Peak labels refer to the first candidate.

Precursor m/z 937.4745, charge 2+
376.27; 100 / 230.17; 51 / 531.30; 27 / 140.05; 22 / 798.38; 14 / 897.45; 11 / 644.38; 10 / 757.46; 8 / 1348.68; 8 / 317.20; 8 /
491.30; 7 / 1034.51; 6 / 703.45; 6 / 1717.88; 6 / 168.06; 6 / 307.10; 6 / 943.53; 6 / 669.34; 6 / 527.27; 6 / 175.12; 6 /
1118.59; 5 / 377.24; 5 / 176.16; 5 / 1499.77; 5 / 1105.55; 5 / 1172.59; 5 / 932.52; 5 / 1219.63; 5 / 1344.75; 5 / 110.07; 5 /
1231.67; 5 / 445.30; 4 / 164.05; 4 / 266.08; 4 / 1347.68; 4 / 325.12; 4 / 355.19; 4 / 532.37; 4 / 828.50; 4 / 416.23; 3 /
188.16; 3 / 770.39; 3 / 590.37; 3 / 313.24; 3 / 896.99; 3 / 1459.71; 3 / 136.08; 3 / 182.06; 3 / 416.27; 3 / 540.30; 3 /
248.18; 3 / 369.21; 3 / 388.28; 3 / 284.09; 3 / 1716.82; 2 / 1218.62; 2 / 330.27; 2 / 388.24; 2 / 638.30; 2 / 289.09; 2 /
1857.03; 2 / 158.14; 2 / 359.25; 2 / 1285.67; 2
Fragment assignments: 110.07 is imm(H); 136.08 is imm(Y); 230.17 is whole tag; 359.25 is y1-NH3; 376.27 is y1; 377.24 is b1; 527.27 is y2; 540.30 is b2; 638.30 is y3-H2O; 669.34 is b3; 770.39 is a4; 798.38 is b4; 897.45 is b5; 1034.51 is b6; 1105.55 is b7; 1218.62 is b8; 1347.68 is b9
Ranked matches: {"[+229.1629]-FYEEVHALEC[+47.9847]K[+229.1629]": "high"}
PTMs: a TMT 6/10/11-plex tag on the N-terminus, trioxidation on C10 and a TMT 6/10/11-plex tag on K11
Calculated mass: 1872.9333 Da
Precursor error: +0.6 ppm
Share of listed intensity explained: 48%
Bonds covered: 10 of 10
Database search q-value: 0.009
Protein's organism: Nematostella vectensis
Residues the ladder does not order: none

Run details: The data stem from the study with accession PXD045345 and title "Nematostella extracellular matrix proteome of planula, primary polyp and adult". Material from Nematostella vectensis was analysed. Recorded for this sample: material: decellularized mesoglea (extracellular matrix). Enzyme used for proteolysis: trypsin. MS instrument: Q Exactive.